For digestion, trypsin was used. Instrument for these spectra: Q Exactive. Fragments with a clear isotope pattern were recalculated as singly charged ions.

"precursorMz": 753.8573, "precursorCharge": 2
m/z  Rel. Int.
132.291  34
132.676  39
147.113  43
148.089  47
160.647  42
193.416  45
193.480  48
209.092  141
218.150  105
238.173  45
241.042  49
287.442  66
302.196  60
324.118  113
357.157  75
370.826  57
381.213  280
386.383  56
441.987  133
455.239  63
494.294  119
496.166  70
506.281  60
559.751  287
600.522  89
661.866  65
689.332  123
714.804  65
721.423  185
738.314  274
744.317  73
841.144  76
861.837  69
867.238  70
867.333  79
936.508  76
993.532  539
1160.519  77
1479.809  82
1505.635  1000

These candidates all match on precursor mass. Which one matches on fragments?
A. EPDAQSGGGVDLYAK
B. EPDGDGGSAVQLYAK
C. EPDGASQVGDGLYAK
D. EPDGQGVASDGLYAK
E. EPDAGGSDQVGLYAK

B, namely EPDGDGGSAVQLYAK.

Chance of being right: 0.99
Ions assigned: 147.113 [y1]; 209.092 [b2-H2O]; 218.150 [y2]; 324.118 [b3-H2O]; 381.213 [y3]; 494.294 [y4]; 496.166 [b5-H2O]; 689.332 [y14^2]; 721.423 [y6]; 867.333 [b10-H2O]; 936.508 [y9]; 993.532 [y10]